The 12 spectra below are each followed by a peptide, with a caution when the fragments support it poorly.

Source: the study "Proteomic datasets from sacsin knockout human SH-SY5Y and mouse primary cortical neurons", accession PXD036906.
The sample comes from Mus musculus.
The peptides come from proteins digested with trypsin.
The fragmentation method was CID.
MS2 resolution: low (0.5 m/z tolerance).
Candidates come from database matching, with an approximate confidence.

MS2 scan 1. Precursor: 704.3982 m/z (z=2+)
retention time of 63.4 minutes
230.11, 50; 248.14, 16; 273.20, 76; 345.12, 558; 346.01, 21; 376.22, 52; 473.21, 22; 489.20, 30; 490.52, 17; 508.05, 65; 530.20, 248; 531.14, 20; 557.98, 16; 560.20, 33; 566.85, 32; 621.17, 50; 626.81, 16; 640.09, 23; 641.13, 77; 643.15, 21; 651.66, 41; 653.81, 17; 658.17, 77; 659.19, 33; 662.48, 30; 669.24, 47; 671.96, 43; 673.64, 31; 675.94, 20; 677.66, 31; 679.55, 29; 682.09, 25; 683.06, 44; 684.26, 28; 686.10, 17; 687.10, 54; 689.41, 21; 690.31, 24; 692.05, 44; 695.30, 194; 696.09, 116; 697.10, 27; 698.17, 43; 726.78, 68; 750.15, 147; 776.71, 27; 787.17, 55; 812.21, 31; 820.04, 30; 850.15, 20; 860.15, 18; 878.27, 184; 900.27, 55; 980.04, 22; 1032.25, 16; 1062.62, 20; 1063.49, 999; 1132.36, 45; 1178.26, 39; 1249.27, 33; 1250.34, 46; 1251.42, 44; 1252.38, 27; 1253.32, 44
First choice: [+229.1629]-N[+0.9840]YLEQPGK[+229.1629]
Assignment confidence: near certain
Annotation:
- 345.12: b1
- 376.22: y1
- 508.05: b2
- 530.20: y3
- 531.14: y3 M+1
- 621.17: b3
- 641.13: y4-NH3
- 658.17: y4
- 659.19: y4 M+1
- 695.30: precursor-H2O^2
- 750.15: b4
- 787.17: y5
- 878.27: b5
- 900.27: y6
- 1063.49: y7

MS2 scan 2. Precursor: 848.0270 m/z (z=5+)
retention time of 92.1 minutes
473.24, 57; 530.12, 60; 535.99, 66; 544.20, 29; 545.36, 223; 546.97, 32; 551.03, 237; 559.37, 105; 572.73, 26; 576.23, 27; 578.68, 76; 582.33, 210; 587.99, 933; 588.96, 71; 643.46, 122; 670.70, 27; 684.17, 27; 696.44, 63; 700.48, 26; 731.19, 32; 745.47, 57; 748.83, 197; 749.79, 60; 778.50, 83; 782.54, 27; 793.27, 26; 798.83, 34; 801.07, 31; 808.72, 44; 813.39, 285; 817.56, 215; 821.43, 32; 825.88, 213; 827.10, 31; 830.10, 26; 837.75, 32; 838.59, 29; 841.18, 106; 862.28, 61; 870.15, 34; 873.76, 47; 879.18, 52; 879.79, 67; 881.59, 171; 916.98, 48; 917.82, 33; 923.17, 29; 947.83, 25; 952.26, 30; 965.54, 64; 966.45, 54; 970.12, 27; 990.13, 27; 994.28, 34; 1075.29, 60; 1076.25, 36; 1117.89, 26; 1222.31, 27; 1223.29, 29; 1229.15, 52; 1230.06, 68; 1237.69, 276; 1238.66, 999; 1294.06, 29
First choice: not identified

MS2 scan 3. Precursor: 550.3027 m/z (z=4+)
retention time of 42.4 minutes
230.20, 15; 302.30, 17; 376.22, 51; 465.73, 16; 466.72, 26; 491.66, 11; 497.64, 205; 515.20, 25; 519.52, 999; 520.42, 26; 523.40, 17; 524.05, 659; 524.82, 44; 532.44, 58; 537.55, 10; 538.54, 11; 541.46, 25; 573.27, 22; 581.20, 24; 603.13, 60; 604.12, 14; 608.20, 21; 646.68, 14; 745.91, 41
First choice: [+229.1629]-STGGAPTFNVTVTM[+57.0215]TAK[+229.1629]
Assignment confidence: long shot
Annotation:
- 376.22: y1
- 519.52: y7^2
- 532.44: b4
- 581.20: b10^2
- 603.13: b5
- 604.12: b5 M+1

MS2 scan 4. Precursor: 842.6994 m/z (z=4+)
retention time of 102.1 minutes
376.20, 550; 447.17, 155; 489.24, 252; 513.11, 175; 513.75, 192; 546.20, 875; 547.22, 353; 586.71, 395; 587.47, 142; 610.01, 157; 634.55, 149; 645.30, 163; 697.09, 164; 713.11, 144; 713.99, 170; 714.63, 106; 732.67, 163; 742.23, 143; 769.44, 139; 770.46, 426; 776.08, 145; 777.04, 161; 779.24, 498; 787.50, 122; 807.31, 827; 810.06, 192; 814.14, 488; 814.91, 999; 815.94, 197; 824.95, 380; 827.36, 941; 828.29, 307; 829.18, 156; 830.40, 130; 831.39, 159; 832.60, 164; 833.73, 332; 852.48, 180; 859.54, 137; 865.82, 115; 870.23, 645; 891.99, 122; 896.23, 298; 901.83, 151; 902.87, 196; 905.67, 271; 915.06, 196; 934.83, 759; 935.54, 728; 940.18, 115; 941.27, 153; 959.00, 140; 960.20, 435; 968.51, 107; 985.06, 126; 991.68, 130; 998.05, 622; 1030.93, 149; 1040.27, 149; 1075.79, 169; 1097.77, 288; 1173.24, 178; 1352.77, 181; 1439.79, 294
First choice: [+229.1629]-HGDLLFLFPSSLAGPSSEMETSTSVGLK[+229.1629] via the M+2 peak
Assignment confidence: very likely
Annotation:
- 376.20: y1
- 489.24: y2
- 546.20: y3
- 547.22: y3 M+1
- 586.71: b8^2
- 645.30: y4
- 779.24: b12^2
- 814.91: b13^2
- 870.23: y15^2
- 891.99: b15^2
- 905.67: y16^2
- 934.83: b16^2
- 1097.77: y20^2
- 1173.24: b20^2

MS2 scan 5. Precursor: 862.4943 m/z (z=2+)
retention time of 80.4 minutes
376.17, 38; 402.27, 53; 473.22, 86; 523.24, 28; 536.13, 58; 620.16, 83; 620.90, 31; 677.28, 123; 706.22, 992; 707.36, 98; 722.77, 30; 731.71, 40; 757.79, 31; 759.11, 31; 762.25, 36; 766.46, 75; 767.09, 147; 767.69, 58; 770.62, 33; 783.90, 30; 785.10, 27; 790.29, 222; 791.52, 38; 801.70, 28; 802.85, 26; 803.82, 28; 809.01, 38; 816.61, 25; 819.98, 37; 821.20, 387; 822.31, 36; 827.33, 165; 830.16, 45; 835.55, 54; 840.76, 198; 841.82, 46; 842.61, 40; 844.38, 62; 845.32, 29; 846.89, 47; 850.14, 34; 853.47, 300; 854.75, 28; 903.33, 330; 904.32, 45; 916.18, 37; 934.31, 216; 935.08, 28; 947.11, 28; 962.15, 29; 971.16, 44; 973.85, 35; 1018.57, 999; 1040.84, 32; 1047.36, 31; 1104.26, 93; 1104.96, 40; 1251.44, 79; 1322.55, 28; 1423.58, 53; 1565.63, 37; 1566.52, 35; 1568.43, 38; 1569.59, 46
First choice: [+229.1629]-ATAFGILN[+0.9840]GLC[+57.0215]K[+229.1629]
Assignment confidence: near certain
Annotation:
- 376.17: y1
- 473.22: b3
- 536.13: y2
- 620.16: b4
- 677.28: b5
- 706.22: y4
- 707.36: y4 M+1
- 762.25: a6
- 790.29: b6
- 821.20: y5
- 822.31: y5 M+1
- 853.47: precursor-H2O^2
- 903.33: b7
- 904.32: b7 M+1
- 934.31: y6
- 1018.57: b8
- 1104.26: y8
- 1251.44: y9
- 1322.55: y10
- 1423.58: y11

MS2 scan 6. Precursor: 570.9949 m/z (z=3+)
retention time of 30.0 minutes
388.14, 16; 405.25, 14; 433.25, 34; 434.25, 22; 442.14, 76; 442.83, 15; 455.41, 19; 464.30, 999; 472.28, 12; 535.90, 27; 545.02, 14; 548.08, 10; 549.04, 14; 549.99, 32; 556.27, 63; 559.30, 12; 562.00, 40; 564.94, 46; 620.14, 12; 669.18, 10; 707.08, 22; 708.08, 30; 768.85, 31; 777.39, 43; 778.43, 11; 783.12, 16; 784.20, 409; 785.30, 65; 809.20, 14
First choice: [+229.1629]-GTPLADTPTRPVTR
Assignment confidence: likely
Annotation:
- 464.30: y8^2
- 768.85: b13^2
- 784.20: b6
- 785.30: b6 M+1

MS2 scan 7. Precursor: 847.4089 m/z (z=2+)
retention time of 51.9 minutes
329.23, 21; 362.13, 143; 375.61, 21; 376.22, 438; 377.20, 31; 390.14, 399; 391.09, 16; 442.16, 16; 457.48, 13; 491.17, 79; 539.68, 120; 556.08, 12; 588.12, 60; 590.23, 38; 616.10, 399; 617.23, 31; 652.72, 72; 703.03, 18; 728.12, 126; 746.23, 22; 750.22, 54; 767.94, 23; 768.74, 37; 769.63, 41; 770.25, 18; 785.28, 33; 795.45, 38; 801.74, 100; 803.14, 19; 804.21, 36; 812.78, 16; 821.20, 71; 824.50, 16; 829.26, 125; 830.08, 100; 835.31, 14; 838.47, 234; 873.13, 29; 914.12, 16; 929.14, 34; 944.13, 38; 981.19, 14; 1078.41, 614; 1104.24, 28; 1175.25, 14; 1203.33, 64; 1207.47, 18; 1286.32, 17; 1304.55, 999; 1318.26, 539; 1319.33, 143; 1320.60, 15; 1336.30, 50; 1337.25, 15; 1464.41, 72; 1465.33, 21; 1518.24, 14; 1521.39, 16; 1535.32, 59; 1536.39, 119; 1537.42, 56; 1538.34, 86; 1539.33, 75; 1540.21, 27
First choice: [+229.1629]-C[+57.0215]PEPC[+57.0215]AC[+57.0215]VDK[+229.1629]
Assignment confidence: near certain
Annotation:
- 362.13: a1
- 376.22: y1
- 377.20: y1 M+1
- 390.14: b1
- 391.09: b1 M+1
- 491.17: y2
- 539.68: y7^2
- 588.12: a3
- 590.23: y3
- 616.10: b3
- 617.23: b3 M+1
- 652.72: y9^2
- 750.22: y4
- 804.21: y5-NH3
- 821.20: y5
- 838.47: precursor-H2O^2
- 873.13: b5
- 944.13: b6
- 1078.41: y7
- 1104.24: b7
- 1203.33: b8
- 1304.55: y9
- 1318.26: b9
- 1319.33: b9 M+1

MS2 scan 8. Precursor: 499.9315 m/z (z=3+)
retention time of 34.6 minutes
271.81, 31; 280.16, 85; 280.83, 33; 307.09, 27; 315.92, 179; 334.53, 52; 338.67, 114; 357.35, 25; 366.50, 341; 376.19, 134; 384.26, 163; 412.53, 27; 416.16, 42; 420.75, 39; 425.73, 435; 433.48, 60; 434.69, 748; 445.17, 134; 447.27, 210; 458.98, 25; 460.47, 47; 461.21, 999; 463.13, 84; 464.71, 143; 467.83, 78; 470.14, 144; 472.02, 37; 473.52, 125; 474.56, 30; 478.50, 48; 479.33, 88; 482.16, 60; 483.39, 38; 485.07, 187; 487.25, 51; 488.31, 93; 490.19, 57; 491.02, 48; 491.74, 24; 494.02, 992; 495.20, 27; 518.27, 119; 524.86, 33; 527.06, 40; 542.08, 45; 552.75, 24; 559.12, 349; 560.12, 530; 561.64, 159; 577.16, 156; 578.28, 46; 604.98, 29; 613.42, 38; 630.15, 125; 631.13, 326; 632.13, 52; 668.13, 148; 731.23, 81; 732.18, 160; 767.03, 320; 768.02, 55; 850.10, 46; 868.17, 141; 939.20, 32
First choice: [+229.1629]-DYC[+57.0215]VTANS[-18.0106]K[+229.1629]
Assignment confidence: very likely
Annotation:
- 280.16: y3^2
- 315.92: y4^2
- 366.50: y5^2
- 376.19: y1
- 384.26: b4^2
- 425.73: b5-H2O^2
- 434.69: b5^2
- 445.17: y2
- 461.21: b6-H2O^2
- 470.14: b6^2
- 494.02: precursor-H2O^3
- 518.27: b7-H2O^2
- 527.06: b7^2
- 542.08: y3-NH3
- 559.12: y3
- 561.64: b8^2
- 577.16: y8^2
- 630.15: y4
- 668.13: b3
- 731.23: y5
- 767.03: b4
- 768.02: b4 M+1
- 868.17: b5
- 939.20: b6

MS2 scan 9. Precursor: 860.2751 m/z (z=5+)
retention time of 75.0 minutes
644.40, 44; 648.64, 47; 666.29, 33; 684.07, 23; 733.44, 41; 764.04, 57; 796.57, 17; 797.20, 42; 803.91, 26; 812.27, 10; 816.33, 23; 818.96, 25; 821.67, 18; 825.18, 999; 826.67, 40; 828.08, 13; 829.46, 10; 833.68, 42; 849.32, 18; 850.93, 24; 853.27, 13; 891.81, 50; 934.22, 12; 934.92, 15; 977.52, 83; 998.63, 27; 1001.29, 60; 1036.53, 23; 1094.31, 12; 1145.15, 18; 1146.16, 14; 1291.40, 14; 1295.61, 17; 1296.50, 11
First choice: [+229.1629]-TNRPLPPPPSQRPAEQPPVVGQVQEAPSIGLNNSHK[+229.1629] via the M+2 peak
Assignment confidence: likely
Annotation:
- 648.64: y10^2
- 684.07: y11^2
- 977.52: b25^3 or a7

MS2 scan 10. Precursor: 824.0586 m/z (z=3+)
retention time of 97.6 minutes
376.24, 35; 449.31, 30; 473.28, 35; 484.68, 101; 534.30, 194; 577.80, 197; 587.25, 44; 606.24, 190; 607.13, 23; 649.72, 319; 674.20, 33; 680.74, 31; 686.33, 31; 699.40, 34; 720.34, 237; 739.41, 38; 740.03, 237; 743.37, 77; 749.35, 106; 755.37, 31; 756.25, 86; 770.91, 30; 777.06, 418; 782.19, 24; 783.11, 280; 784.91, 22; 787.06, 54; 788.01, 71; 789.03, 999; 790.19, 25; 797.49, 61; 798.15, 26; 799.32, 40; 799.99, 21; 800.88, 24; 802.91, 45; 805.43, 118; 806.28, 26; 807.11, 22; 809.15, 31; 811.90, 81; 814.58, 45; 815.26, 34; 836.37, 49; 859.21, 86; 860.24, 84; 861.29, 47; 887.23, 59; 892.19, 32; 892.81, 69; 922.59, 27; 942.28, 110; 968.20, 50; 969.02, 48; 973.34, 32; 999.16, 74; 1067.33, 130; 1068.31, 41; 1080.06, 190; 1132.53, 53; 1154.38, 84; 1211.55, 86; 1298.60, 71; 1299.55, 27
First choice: [+229.1629]-STGC[+57.0215]DFAVSPNLMPM[+57.0215]QQIST
Assignment confidence: long shot
Annotation:
- 484.68: b7^2
- 534.30: b8^2
- 577.80: b9^2
- 740.03: b12^2
- 805.43: b13^2
- 1067.33: b8 or b17-H2O^2
- 1132.53: b18^2
- 1154.38: b9

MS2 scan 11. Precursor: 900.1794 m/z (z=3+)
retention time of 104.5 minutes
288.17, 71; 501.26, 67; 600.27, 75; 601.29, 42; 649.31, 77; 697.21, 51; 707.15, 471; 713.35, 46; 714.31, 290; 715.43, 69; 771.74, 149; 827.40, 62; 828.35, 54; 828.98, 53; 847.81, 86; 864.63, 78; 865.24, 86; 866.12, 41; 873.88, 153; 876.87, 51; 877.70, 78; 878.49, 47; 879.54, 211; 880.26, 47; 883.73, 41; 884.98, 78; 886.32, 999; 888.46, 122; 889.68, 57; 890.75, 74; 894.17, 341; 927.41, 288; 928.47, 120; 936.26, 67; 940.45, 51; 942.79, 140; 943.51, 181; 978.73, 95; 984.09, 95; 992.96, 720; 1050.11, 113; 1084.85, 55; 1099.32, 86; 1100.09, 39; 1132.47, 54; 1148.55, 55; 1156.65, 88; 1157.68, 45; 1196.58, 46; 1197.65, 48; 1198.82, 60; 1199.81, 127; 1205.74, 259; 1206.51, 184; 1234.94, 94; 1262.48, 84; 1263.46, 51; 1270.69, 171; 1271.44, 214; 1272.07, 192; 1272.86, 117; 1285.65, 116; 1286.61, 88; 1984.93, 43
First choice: [+229.1629]-ATVVLNIK[+229.1629]DENDNVPSIEIR via the M+1 peak
Assignment confidence: near certain
Annotation:
- 288.17: y2
- 501.26: b3
- 649.31: b8^2
- 697.21: y6-NH3
- 707.15: b9^2
- 713.35: b5
- 714.31: y6
- 715.43: y6 M+1
- 771.74: b10^2
- 827.40: b6
- 876.87: b12-H2O^2
- 879.54: y13^2
- 886.32: b12^2
- 894.17: precursor-H2O^3
- 927.41: y8
- 928.47: y8 M+1
- 936.26: y14^2
- 940.45: b7
- 943.51: b13^2
- 992.96: y15^2 or b14^2
- 1084.85: b16^2
- 1099.32: y17^2
- 1148.55: y18^2
- 1156.65: y10
- 1157.68: y10 M+1
- 1196.58: b18-H2O^2
- 1205.74: b18^2
- 1262.48: b19^2
- 1285.65: y11
- 1286.61: y11 M+1
- 1984.93: y15

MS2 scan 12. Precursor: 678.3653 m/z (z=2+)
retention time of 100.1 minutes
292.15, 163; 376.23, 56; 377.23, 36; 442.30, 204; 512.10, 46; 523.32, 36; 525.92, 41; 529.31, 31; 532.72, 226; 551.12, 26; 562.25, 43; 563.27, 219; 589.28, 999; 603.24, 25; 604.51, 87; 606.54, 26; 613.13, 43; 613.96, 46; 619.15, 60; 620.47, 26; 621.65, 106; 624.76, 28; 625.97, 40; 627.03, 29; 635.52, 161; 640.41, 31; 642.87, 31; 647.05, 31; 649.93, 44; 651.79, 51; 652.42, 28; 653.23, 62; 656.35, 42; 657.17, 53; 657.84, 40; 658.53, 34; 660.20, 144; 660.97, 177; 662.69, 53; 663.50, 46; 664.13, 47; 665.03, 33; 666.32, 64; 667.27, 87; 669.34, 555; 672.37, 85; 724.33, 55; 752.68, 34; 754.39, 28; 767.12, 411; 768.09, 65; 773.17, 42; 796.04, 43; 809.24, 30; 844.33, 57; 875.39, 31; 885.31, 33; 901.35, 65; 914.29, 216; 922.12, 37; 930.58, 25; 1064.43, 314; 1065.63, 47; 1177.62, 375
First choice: [+229.1629]-VIFPGTGYLC[+57.0215]
Assignment confidence: near certain
Annotation:
- 292.15: y2
- 442.30: b2
- 512.10: y4
- 589.28: b3
- 613.13: y5
- 669.34: precursor-H2O^2
- 767.12: y7
- 768.09: y7 M+1
- 844.33: b6
- 901.35: b7
- 914.29: y8
- 1064.43: b8
- 1177.62: b9